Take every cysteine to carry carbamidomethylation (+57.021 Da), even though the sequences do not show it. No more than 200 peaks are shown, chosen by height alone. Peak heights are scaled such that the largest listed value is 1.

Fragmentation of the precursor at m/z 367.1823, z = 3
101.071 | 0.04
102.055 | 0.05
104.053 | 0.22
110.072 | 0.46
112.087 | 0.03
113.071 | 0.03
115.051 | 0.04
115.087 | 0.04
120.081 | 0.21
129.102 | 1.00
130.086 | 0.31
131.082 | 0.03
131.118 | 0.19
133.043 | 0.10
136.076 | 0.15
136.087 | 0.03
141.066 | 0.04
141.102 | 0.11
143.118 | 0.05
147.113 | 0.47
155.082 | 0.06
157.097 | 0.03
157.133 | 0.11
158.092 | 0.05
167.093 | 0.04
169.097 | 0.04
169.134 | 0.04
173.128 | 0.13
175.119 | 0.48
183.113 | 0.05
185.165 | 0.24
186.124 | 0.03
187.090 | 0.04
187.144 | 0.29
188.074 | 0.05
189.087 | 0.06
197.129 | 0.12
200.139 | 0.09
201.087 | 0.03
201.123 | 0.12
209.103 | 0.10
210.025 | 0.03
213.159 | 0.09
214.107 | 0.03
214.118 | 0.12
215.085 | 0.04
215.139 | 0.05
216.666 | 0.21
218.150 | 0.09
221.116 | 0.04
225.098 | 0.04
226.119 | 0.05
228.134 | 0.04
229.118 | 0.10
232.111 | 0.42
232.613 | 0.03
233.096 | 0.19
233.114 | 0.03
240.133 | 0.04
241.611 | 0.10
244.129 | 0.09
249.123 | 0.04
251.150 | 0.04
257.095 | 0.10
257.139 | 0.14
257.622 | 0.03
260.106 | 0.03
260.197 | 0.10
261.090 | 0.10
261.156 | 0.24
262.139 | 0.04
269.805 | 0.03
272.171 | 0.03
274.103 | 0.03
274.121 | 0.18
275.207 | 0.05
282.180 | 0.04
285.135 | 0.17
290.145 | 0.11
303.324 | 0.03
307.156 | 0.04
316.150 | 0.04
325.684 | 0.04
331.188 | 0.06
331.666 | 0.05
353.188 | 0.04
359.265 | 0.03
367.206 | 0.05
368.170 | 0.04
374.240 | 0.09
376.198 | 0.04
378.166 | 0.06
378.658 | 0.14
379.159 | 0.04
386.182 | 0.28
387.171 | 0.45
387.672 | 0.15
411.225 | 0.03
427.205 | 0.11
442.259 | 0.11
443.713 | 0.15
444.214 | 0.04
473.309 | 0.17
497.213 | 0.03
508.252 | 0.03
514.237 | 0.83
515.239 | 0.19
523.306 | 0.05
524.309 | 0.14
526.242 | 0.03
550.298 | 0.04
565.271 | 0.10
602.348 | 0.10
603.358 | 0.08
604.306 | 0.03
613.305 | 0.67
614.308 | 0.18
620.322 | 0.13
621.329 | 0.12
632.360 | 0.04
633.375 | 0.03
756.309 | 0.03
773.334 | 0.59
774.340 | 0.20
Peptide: GGVICVSHDR [99%]
Formula: C44H74N16O15S
Calculated mass: 1098.5240 Da
Precursor neutral mass: 1098.525 Da
Peak labels: 175.119 y1 | 290.145 y2 | 427.205 y3 | 214.107 y3++ | 514.237 y4 | 257.622 y4++ | 613.305 y5 | 307.156 y5++ | 773.334 y6 | 387.171 y6++ | 443.713 y7++ | 115.051 b2 | 214.118 b3 | 158.092 y1-NH3 | 497.213 y4-NH3 | 756.309 y6-NH3 | 378.166 y6-H2O++ | 378.658 y6-NH3++ | 186.124 a3 | 110.072 H immonium | 112.087 R-NH3 immonium | 133.043 C(cam) immonium | 379.159 y6-NH3++ 13C | 387.672 y6++ 13C | 444.214 y7++ 13C | 515.239 y4 13C | 614.308 y5 13C | 774.340 y6 13C

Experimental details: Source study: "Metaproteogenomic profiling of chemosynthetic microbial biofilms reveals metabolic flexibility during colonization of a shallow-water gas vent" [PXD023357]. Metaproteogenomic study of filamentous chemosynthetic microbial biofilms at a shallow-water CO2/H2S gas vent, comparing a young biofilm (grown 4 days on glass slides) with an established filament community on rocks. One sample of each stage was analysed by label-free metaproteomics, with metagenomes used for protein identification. The sample: organism: microbial mat metagenome (Epsilon- and Gammaproteobacteria); material: filamentous microbial biofilm; setting: shallow-water marine gas vent, about 3 m depth; extract: total protein, Laemmli buffer and urea, in-gel trypsin digest; method: label-free nanoLC-MS/MS, C18, Q Exactive HF, data-dependent acquisition. The proteins had been digested by trypsin.